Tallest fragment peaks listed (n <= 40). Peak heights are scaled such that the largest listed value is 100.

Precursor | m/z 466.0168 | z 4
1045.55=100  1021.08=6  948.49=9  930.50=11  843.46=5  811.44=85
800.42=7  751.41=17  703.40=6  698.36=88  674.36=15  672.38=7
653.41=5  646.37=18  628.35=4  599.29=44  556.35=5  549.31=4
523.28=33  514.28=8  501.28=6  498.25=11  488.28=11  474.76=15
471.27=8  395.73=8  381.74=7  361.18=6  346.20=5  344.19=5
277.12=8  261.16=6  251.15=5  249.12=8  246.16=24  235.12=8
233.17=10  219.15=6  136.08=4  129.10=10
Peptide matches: {"IFVGTKGIPHLVTHDAR": "99%"}
Modified residues: none | Intensity explained: 78% | Cleavages seen: 12 of 16 | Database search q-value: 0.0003 | Species: Mus musculus
Peaks accounted for: 233.17 -> a2, 235.12 -> PH internal, 246.16 -> y2, 251.15 -> HL internal, 261.16 -> b2, 344.19 -> GTKG internal, 361.18 -> y3, 474.76 -> y8^2, 498.25 -> y4, 501.28 -> y14^3, 514.28 -> y9-18^2, 523.28 -> y9^2, 599.29 -> y5, 672.38 -> y12^2, 698.36 -> y6, 703.40 -> b7, 751.41 -> y14^2, 811.44 -> y7, 930.50 -> y8-18, 948.49 -> y8, 1045.55 -> y9

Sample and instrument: The sample derives from Mus musculus. Sample details: strain: CBB6F1; material: mandible (dentary); genotype: wild type; treatment: post-mortem at 21 °C; time: 24 h post-mortem. Cleaved with trypsin. Data were collected on Q Exactive.